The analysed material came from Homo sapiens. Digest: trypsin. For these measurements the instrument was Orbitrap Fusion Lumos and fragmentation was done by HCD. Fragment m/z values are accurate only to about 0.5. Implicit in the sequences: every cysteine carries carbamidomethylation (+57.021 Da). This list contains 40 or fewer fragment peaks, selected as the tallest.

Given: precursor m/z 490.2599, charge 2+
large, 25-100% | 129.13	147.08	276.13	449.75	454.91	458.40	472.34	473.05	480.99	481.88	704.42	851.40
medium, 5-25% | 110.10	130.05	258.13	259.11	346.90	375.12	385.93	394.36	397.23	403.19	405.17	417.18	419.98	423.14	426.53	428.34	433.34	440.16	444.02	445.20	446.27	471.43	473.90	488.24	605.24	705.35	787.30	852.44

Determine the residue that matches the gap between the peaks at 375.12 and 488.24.
They sit 113.12 apart, and that matches leucine or isoleucine (L/I) (residue mass 113.08).

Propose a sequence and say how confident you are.
KM[Oxidation]VISEEK, probability 0.99

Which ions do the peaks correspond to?
129.13 [y1-18], 147.08 [y1], 258.13 [b2-18 or y2-18], 276.13 [b2 or y2], 375.12 [b3], 405.17 [y3], 417.18 [b7^2 or y7-18^2], 488.24 [b4], 605.24 [y5], 704.42 [y6], 705.35 [y6 isotope], 851.40 [y7], 852.44 [y7 isotope]

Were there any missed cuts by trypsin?
Cleavage was missed after K1, for a total of 1.

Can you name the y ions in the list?
y1, y3, y5, y6 and y7.

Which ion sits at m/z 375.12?
The ion b3 gives the peak at m/z 375.12; it corresponds to the first 3 residues (KMV), charge 1+.